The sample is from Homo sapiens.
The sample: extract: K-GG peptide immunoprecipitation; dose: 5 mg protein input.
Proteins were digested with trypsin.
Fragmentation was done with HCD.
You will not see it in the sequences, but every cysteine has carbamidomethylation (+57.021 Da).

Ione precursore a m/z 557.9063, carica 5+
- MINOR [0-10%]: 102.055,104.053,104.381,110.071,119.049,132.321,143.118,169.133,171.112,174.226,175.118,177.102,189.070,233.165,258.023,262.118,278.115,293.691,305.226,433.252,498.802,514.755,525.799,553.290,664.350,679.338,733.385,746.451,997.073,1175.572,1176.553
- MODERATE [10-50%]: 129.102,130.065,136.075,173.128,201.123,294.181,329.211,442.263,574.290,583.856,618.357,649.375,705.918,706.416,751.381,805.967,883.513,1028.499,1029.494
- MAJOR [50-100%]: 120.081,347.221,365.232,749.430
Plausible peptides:
  VAIHGWSYGGFLSLMGLIHKPQVFK [99%]
PTMs: none
Elemental formula: C134H201N33O30S
Theoretical neutral mass: 2784.4938 Da
Share of listed intensity explained: 69%
Bond coverage: 14 of 24
Protein match: Dipeptidyl peptidase 9 (DPP9, Q86TI2)
Protein positions: 724-748
Organism: Homo sapiens
Order taken from the database: V1-A2, I3-W6, Y8-G10, G16-L17, P21-V23, F24-K25
Peaks accounted for:
120.081 imm F
749.430 y13^2
649.375 y11^2
136.075 imm Y
583.856 y10^2
173.128 internal LS-28
706.416 y12^2 13C
705.918 y12^2
1029.494 b10 13C
883.513 y7
618.357 y5
294.181 y2
1028.499 b10
442.263 y7^2
201.123 internal LS
751.381 b7
129.102 y1-18
805.967 y14^2
746.451 y6
514.755 b10^2
110.071 imm H
104.053 imm M
143.118 a2
733.385 b7-18
433.252 y11^3
679.338 b13-18^2
262.118 internal GGF
1175.572 b11
498.802 y8^2
664.350 b6
278.115 internal YGG
189.070 internal MG
171.112 b2